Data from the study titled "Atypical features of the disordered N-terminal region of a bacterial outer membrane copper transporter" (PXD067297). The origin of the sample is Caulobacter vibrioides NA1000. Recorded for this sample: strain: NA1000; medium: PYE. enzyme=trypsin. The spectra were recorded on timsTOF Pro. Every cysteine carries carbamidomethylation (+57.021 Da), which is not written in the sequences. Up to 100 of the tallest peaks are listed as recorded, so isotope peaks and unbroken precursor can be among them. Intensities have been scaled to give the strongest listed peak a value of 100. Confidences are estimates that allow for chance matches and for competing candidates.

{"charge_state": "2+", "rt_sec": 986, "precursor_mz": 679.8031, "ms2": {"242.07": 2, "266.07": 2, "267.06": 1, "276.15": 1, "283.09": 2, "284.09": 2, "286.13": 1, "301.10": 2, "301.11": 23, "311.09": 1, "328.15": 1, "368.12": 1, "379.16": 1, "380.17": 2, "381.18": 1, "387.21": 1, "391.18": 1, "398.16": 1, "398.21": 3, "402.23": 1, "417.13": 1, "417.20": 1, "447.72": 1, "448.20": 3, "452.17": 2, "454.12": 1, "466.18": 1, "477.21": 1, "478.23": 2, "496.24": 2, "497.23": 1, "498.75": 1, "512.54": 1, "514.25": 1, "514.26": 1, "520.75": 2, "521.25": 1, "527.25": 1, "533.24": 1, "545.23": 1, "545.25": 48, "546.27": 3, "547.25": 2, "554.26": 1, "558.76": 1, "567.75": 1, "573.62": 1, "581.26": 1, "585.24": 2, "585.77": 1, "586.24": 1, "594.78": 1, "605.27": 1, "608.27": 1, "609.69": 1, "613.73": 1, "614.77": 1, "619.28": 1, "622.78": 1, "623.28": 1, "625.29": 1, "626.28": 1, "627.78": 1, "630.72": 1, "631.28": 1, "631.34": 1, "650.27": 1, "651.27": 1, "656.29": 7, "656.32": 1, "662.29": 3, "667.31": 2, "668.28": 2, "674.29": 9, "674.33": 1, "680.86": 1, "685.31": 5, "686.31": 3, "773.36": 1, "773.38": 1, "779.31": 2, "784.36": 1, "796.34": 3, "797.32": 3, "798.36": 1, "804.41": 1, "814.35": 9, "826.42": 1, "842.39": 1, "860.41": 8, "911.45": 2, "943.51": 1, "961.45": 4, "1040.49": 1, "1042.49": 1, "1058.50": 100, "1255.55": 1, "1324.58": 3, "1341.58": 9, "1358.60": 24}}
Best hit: NGEPTSVEPGDKE
Posterior probability: 99%
Monoisotopic mass: 1357.5998 Da; Error: -6.0 ppm; Explained intensity: 73%; Cleavages seen: 9 of 12; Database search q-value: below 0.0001; Protein match: Peptide chain release factor 3 (prfC, A0A0H3C769); Measured neutral mass: 1357.592 Da; Order taken from the database: G2-E3, T5-S6, K12-E13
Ion assignments:
276.15: y2
284.09: b3-NH3
301.11: b3
328.15: internal EPT
391.18: y3
398.16: b4
448.20: y4
514.25: internal PTSVE
520.75: y10-H2O++
521.25: y10-H2O++ isotope
545.25: y5
622.78: y12++
623.28: y12++ isotope
656.29: y6-H2O
668.28: b7-NH3
674.29: y6
685.31: b7
686.31: b7 isotope
773.36: y7
796.34: b8-H2O
797.32: b8-NH3
814.35: b8
842.39: y8-H2O
961.45: y9
1040.49: y10-H2O
1058.50: y10
1358.60: precursor